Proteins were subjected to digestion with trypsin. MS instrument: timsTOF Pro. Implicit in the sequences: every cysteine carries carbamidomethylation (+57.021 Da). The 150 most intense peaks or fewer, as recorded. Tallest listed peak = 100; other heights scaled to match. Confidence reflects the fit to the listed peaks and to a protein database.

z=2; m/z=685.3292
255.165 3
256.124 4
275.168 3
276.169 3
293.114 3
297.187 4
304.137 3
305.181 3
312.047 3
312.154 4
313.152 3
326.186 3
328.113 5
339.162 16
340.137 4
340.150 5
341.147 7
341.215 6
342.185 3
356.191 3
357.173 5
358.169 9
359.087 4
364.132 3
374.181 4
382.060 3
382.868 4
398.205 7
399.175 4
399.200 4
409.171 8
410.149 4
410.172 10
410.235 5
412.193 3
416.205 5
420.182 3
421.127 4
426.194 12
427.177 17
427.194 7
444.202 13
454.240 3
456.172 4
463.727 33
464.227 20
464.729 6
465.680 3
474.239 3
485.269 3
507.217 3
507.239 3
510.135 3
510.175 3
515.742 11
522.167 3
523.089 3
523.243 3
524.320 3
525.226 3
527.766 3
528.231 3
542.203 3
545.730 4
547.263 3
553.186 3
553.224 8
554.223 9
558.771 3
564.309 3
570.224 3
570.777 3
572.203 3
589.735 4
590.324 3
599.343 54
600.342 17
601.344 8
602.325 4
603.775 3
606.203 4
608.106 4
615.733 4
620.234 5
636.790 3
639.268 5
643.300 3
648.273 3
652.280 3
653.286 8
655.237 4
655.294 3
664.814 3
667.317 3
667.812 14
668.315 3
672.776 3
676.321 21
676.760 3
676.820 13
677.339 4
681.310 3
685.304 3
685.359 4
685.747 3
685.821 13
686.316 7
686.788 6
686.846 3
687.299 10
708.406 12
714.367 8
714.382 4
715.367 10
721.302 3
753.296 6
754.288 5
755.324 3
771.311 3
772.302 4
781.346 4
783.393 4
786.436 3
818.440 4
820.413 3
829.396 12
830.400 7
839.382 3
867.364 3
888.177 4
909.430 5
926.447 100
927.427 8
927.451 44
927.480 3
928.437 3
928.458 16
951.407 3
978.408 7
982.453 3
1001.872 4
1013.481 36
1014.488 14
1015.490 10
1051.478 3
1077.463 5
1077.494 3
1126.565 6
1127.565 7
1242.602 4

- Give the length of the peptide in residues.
  Number of residues: 12.

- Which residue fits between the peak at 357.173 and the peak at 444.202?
  For a gap of 87.029, the match is serine (S), with residue mass 87.032.

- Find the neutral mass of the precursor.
  Multiplying (m/z − 1.00728) by 2 gives a neutral mass of 1368.644 Da.

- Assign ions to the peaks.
  275.168  y2
328.113  int PDD
339.162  b3-H2O
340.150  b3-NH3
356.191  int QVQ
357.173  b3
426.194  b4-H2O
427.177  b4-NH3
427.194  b4-H2O iso1
444.202  b4
463.727  y8^2+
464.227  y8^2+ iso1
464.729  y8^2+ iso2
485.269  y4-NH3
507.239  y9^2+
523.243  b5-H2O
599.343  y5
600.342  y5 iso1
601.344  y5 iso2
676.321  precursor-H2O^2+
676.820  precursor-H2O^2+ iso1
714.382  y6
753.296  b7-H2O
754.288  b7-NH3
771.311  b7
829.396  y7
830.400  y7 iso1
909.430  y8-NH3
926.447  y8
927.451  y8 iso1
928.458  y8 iso2
978.408  b9-H2O
1013.481  y9
1014.488  y9 iso1
1015.490  y9 iso2
1077.463  b10-H2O
1126.565  y10
1127.565  y10 iso1

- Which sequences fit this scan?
  QDLSPDDPQVQK
Match confidence: firm, 99%